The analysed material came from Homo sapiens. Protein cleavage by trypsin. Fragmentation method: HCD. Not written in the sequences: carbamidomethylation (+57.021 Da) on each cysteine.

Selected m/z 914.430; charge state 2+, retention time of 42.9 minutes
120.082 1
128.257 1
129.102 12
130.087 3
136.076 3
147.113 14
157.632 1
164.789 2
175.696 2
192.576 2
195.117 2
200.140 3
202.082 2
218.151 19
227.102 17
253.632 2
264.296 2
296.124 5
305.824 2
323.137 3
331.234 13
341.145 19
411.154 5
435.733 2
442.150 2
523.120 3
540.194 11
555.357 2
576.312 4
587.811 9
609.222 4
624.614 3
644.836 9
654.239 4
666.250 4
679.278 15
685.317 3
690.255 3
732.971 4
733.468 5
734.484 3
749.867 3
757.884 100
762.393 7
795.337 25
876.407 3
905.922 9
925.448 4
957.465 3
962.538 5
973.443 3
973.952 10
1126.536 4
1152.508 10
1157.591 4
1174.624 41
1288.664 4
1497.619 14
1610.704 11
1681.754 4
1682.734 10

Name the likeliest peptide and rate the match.
[Gln->pyro-Glu]-QSDPENPDNDRFVLAK
Confidence in the match: 99%

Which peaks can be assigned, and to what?
- 120.082: immonium F
- 129.102: y1-H2O
- 130.087: y1-NH3
- 147.113: y1
- 200.140: y2-H2O
- 218.151: y2
- 227.102: internal-PE
- 323.137: internal-PEN-H2O
- 331.234: y3
- 341.145: internal-PEN
- 411.154: b4
- 540.194: b5
- 587.811: y10++
- 644.836: y11++
- 654.239: b6
- 733.468: y6
- 757.884: y13++
- 905.922: precursor-NH3++
- 962.538: y8
- 1157.591: y10-NH3
- 1174.624: y10
- 1288.664: y11
- 1497.619: b13
- 1610.704: b14
- 1681.754: b15

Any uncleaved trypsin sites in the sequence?
The number of missed sites is 1: after R11.

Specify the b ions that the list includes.
b4, b5, b6, b13, b14 and b15.